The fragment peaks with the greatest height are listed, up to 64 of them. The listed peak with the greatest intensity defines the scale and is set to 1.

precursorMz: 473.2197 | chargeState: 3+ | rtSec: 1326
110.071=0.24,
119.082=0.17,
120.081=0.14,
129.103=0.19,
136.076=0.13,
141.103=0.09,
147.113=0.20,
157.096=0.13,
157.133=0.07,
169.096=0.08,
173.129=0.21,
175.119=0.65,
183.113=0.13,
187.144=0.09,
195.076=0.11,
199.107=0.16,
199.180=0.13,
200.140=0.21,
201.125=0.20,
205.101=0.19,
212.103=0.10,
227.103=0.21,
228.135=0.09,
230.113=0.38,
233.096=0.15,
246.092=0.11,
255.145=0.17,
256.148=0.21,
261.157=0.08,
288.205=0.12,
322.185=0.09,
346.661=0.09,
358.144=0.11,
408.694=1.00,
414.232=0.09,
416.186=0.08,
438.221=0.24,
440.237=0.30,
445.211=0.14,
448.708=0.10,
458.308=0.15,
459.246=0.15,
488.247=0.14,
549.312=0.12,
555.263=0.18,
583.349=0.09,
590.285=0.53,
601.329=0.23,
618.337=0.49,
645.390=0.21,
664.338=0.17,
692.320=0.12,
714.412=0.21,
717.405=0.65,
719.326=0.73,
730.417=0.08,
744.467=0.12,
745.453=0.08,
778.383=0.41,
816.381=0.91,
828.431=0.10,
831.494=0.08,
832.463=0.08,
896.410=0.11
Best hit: MNLYGFHDHQR [99%]
Mods: none
Precursor mass error: +1.1 ppm
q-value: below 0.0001
Neutral mass: 1416.637 Da
Peak labels:
ion	m/z
imm(H)	110.071
imm(F)	120.081
imm(Y)	136.076
y1	175.119
b2	246.092
y5²⁺	346.661
y3	440.237
y7²⁺	448.708
y4	555.263
y5	692.320
y7	896.410
Apparently also in the isolation window: MPEMHFR [z=2] - y2 322.185, b3 358.144, y3 459.246, y4 590.285, y5 719.326, y6 816.381

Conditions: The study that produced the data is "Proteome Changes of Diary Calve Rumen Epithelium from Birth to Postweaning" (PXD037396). The biological material was derived from Bos taurus. Conditions of this sample: strain: Holstein; material: rumen epithelium. Digested with trypsin. Run on Q Exactive HF, fragmented with HCD.